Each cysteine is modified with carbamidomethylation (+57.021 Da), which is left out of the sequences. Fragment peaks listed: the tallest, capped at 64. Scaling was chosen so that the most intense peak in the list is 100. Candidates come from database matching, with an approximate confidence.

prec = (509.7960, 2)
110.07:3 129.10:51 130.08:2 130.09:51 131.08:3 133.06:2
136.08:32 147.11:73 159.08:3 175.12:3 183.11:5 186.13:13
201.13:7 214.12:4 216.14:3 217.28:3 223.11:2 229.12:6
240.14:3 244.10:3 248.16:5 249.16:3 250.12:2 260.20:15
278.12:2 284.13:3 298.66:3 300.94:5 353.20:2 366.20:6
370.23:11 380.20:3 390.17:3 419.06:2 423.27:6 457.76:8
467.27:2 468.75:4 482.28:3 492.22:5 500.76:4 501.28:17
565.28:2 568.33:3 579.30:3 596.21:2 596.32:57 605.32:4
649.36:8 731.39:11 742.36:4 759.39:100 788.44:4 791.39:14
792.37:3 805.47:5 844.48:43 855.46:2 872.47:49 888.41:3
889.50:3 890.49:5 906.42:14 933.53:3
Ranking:
- NVRPEYIK - 99%
Mods: none | Theoretical neutral mass: 1017.5607 Da | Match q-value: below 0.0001 | Residues whose order the peaks leave open: N1-V2, P4-E5
Assigned peaks:
y1	147.11
y2	260.20
y3	423.27
y5	649.36
y6	805.47
b2	214.12
b3	370.23
b5	596.32
b5^2	298.66
b6	759.39
b6^2	380.20
b7	872.47
y1-H2O	129.10
y1-NH3	130.09
y6-NH3	788.44
b3-NH3	353.20
b5-NH3	579.30
b6-NH3	742.36
a2	186.13
a5	568.33
a6	731.39
a7	844.48
precursor-NH3^2	501.28
internal-PEY	390.17
internal-VRPE	482.28
Y immonium	136.08

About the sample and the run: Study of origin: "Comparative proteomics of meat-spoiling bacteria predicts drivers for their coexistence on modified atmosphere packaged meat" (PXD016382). The sample: material: bacterial cells; medium: meat simulation medium; time: exponential growth phase. The protease here was trypsin. Mass spectrometer: Q Exactive HF-X. Fragmentation method: HCD.